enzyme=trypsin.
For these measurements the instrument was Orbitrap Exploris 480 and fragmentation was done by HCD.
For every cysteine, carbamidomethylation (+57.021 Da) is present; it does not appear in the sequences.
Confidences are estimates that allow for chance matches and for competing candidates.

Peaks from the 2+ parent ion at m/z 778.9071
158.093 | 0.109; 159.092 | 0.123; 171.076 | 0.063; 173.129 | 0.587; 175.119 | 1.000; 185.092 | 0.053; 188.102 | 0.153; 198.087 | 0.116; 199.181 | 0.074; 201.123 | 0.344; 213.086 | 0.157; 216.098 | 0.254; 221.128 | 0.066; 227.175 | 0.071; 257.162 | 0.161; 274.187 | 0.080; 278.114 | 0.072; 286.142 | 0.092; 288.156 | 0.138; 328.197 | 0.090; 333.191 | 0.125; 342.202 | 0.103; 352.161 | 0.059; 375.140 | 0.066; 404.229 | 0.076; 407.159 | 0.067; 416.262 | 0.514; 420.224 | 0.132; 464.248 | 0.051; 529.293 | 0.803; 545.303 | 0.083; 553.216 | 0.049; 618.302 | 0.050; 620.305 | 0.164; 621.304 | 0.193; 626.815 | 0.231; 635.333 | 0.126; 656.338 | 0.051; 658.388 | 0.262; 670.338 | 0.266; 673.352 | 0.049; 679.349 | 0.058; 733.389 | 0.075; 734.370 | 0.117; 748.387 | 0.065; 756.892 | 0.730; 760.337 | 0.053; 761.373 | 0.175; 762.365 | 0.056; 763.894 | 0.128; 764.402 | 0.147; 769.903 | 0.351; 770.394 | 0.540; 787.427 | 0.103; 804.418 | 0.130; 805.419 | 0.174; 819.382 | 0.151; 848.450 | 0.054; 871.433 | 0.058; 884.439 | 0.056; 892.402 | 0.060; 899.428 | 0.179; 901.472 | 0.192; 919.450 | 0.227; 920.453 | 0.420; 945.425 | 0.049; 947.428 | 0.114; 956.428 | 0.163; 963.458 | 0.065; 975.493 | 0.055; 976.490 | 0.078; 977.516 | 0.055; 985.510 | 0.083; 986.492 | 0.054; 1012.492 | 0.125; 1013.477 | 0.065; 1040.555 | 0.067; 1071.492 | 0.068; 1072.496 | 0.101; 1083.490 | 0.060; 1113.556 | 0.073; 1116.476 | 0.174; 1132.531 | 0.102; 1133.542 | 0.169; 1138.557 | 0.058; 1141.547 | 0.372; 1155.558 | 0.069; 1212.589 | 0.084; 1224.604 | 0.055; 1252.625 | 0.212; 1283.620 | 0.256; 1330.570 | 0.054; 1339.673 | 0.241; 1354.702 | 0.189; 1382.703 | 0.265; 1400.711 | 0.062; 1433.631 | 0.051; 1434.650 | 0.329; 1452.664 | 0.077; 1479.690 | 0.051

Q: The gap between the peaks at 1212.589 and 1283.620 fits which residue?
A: The gap comes to 71.031. The residue that fits is alanine (A), residue mass 71.037.

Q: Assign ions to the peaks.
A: y1 +R at 175.12, y2 +V at 274.19, y4 +AA at 416.26, y5 +E at 545.30, y6 +L at 658.39, y7 +E at 787.43, y8 +N at 901.47, y9 2+ +R at 529.29, y11 2+ +PD at 635.33, b2 +TV at 201.12, b3 +S at 288.16, b6 +PDR at 656.34, b8 +NE at 899.43, b9 +L at 1012.49, b10 +E at 1141.55, b11 +A at 1212.59, b12 +A at 1283.62, b13 +V at 1382.70, y1-NH3 at 158.09, y2-NH3 at 257.16, y3-NH3 at 328.20, y8-NH3 at 884.44, y9-NH3 at 1040.56, y10-NH3 at 1155.56, y11-NH3 at 1252.63, y11-NH3 2+ at 626.82, y12-NH3 at 1339.67, y12-NH3 2+ at 670.34, a2 at 173.13, a8 at 871.43, a10 at 1113.56, a13 at 1354.70, precursor-H2O 2+ at 769.90, internal SP at 185.09, internal PD at 213.09

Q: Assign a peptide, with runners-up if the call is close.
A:
* TVSPDRNELEAAVR [confident, 99%]

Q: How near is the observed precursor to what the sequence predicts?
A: Expected m/z 778.9050; deviation +2.7 ppm.

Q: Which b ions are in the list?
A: b2, b3, b6, b8, b9, b10, b11, b12 and b13.

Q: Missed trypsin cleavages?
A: Yes, 1: after R6.

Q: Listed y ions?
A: y1, y2, y4, y5, y6, y7, y8, y9 and y11.